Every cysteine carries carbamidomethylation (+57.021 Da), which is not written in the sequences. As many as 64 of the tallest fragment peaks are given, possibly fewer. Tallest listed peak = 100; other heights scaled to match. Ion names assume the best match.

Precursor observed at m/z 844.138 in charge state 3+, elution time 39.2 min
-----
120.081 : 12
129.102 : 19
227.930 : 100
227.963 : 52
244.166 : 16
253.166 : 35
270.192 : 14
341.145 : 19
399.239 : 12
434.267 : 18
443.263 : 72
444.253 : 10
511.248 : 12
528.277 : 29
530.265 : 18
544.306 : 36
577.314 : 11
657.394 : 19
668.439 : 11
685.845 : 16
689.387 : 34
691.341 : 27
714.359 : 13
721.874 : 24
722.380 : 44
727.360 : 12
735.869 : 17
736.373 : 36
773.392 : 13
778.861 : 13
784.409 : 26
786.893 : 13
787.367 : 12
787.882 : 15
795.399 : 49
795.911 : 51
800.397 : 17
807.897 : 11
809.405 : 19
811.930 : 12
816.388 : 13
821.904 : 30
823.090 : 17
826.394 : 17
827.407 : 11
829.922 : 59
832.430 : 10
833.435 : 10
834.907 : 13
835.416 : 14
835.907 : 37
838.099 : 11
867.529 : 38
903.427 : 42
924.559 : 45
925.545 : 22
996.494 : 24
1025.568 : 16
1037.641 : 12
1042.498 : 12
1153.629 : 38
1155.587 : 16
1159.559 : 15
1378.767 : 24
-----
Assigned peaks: y1-H2O = 129.102, internal DQP = 341.145, y8++ = 434.267, y4 = 443.263, internal PGADLG = 511.248, y5 = 544.306, b11++ = 577.314, y6 = 657.394, b6 = 668.439, y14++ = 689.387, b17++ = 832.430, y8 = 867.529, y9 = 924.559, b10 = 1025.568, y10 = 1037.641, b11 = 1153.629, b14 = 1378.767
Best hit: AKKLQVNAGDQPGADLGPLITPQAK (fairly high)
Calculated monoisotopic mass: 2529.3915 Da
Cleavages seen: 10 of 24
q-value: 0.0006
Precursor neutral mass: 2529.392 Da
Stretches of unproven order: A1-V6, N7-D10, P12-A14, P18-L19, P22-K25

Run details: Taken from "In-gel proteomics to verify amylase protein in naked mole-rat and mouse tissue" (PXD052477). The study's record names Mus musculus and Heterocephalus glaber. Tissue homogenized in RIPA, SDS-PAGE, gel bands (22-65 kDa) excised, reduced, alkylated, trypsin digested, StageTip cleanup; nanoLC C18 on Orbitrap Exploris 480 with FAIMS (-40/-60 V), DDA top 12. Conditions of this sample: extract: in-gel tryptic digest. Protease for the digest: trypsin. Mass spectrometer Orbitrap Exploris 480, fragmentation HCD.